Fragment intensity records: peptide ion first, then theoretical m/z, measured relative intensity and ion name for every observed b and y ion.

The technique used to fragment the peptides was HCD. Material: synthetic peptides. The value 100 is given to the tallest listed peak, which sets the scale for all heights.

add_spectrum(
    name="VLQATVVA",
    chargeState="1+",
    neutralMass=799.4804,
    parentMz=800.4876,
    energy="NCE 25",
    msms=[(189.12, 2, "y(2)"), (213.16, 7, "b(2)"), (341.22, 36, "b(3)"), (389.24, 2, "y(4)"), (412.26, 36, "b(4)"), (460.28, 5, "y(5)"), (513.30, 55, "b(5)"), (588.34, 9, "y(6)"), (612.37, 100, "b(6)"), (711.44, 52, "b(7)")]
)

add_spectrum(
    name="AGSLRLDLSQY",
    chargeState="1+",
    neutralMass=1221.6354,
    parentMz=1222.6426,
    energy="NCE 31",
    msms=[(216.10, 5, "b(3)"), (329.18, 7, "b(4)"), (485.28, 19, "b(5)"), (598.37, 6, "b(6)"), (713.39, 100, "b(7)"), (826.48, 9, "b(8)"), (894.47, 4, "y(7)"), (913.51, 5, "b(9)"), (1007.55, 5, "y(8)"), (1041.57, 18, "b(10)")]
)

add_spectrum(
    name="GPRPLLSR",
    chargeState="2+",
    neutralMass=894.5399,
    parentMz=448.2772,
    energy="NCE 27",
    msms=[(155.08, 7, "b(2)"), (175.12, 47, "y(1)"), (262.15, 4, "y(2)"), (311.18, 32, "b(3)"), (361.22, 2, "b(7)++"), (371.24, 5, "y(6)++"), (375.24, 4, "y(3)"), (419.77, 9, "y(7)++"), (488.32, 3, "y(4)"), (521.32, 11, "b(5)"), (585.37, 100, "y(5)"), (634.40, 32, "b(6)"), (721.44, 31, "b(7)")]
)

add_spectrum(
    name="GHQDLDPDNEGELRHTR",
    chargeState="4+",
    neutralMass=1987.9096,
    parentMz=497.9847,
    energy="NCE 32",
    msms=[(175.12, 8, "y(1)"), (195.09, 22, "b(2)"), (276.13, 3, "b(5)++"), (276.17, 2, "y(2)"), (323.15, 12, "b(3)"), (333.65, 2, "b(6)++"), (341.71, 20, "y(5)++"), (413.23, 6, "y(3)"), (434.74, 30, "y(7)++"), (438.17, 42, "b(4)"), (441.88, 61, "y(11)+++"), (480.23, 2, "y(12)+++"), (499.26, 18, "y(8)++"), (551.26, 27, "b(5)"), (556.28, 83, "y(9)++"), (613.80, 73, "y(10)++"), (662.32, 100, "y(11)++"), (666.28, 44, "b(6)"), (719.84, 2, "y(12)++")]
)

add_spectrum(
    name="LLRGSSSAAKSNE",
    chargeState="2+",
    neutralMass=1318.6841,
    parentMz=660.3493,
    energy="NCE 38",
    msms=[(148.06, 4, "y(1)"), (227.18, 2, "b(2)"), (262.10, 11, "y(2)"), (349.14, 6, "y(3)"), (383.28, 8, "b(3)"), (386.72, 2, "b(8)++"), (477.23, 14, "y(4)"), (486.29, 3, "b(10)++"), (527.33, 2, "b(5)"), (529.80, 35, "b(11)++"), (548.27, 4, "y(5)"), (586.82, 11, "b(12)++"), (614.36, 3, "b(6)"), (701.39, 14, "b(7)"), (772.43, 41, "b(8)"), (843.47, 100, "b(9)"), (971.56, 36, "b(10)"), (1058.60, 4, "b(11)")]
)

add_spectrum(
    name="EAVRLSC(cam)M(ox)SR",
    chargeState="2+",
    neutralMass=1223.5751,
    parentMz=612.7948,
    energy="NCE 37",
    msms=[(175.12, 100, "y(1)"), (201.09, 47, "b(2)"), (262.15, 23, "y(2)"), (456.26, 33, "b(4)"), (548.27, 14, "y(9)++"), (569.34, 7, "b(5)"), (656.25, 23, "y(5)"), (656.37, 19, "b(6)"), (769.33, 23, "y(6)"), (816.40, 21, "b(7)")]
)

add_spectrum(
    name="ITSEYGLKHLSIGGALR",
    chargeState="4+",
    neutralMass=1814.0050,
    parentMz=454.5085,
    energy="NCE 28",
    msms=[(175.12, 14, "y(1)"), (215.14, 24, "b(2)"), (359.24, 5, "y(3)"), (416.26, 22, "y(4)"), (462.27, 18, "y(9)++"), (473.28, 100, "y(5)"), (515.27, 12, "b(9)++"), (526.32, 4, "y(10)++"), (534.30, 25, "y(15)+++"), (567.98, 47, "y(16)+++"), (582.86, 3, "y(11)++"), (586.37, 37, "y(6)"), (611.37, 32, "y(12)++"), (615.33, 8, "b(11)++"), (673.40, 48, "y(7)"), (692.91, 49, "y(13)++"), (757.43, 24, "y(14)++"), (786.48, 13, "y(8)"), (800.94, 9, "y(15)++"), (923.54, 16, "y(9)")]
)

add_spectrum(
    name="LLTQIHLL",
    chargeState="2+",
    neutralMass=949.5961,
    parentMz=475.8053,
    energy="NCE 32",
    msms=[(132.10, 7, "y(1)"), (227.18, 46, "b(2)"), (245.19, 12, "y(2)"), (312.20, 2, "y(5)++"), (328.22, 4, "b(3)"), (353.72, 2, "b(6)++"), (362.72, 6, "y(6)++"), (382.24, 86, "y(3)"), (410.26, 14, "b(7)++"), (456.28, 4, "b(4)"), (495.33, 29, "y(4)"), (623.39, 18, "y(5)"), (706.42, 22, "b(6)"), (724.44, 100, "y(6)"), (819.51, 9, "b(7)"), (837.52, 19, "y(7)")]
)

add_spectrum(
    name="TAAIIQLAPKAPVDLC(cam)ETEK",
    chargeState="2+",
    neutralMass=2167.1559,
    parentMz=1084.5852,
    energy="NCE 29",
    msms=[(147.11, 2, "y(1)"), (173.09, 2, "b(2)"), (244.13, 22, "b(3)"), (276.16, 3, "y(2)"), (357.21, 35, "b(4)"), (377.20, 11, "y(3)"), (470.30, 18, "b(5)"), (506.25, 4, "y(4)"), (598.36, 20, "b(6)"), (666.28, 9, "y(5)"), (693.85, 4, "y(12)++"), (711.44, 19, "b(7)"), (729.37, 3, "y(13)++"), (779.36, 21, "y(6)"), (782.48, 17, "b(8)"), (785.91, 3, "y(14)++"), (849.94, 10, "y(15)++"), (894.39, 6, "y(7)"), (906.48, 13, "y(16)++"), (963.02, 7, "y(17)++"), (998.54, 6, "y(18)++"), (1011.53, 2, "b(19)++"), (1034.06, 1, "y(19)++"), (1078.66, 11, "b(11)"), (1090.51, 26, "y(9)"), (1161.55, 12, "y(10)"), (1274.78, 2, "b(13)"), (1289.64, 5, "y(11)"), (1386.69, 100, "y(12)"), (1389.81, 10, "b(14)"), (1457.73, 41, "y(13)"), (1502.89, 3, "b(15)"), (1570.81, 16, "y(14)"), (1662.92, 1, "b(16)"), (1698.87, 7, "y(15)"), (1791.97, 3, "b(17)"), (1811.96, 5, "y(16)")]
)

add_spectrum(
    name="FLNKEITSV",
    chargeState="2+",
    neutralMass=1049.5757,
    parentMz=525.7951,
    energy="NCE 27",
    msms=[(118.09, 31, "y(1)"), (205.12, 90, "y(2)"), (261.16, 36, "b(2)"), (306.17, 19, "y(3)"), (375.20, 6, "b(3)"), (423.74, 11, "b(7)++"), (452.26, 3, "y(8)++"), (467.26, 8, "b(8)++"), (503.30, 6, "b(4)"), (632.34, 15, "b(5)"), (676.39, 9, "y(6)"), (745.42, 38, "b(6)"), (790.43, 100, "y(7)"), (846.47, 48, "b(7)"), (903.51, 14, "y(8)"), (933.50, 26, "b(8)")]
)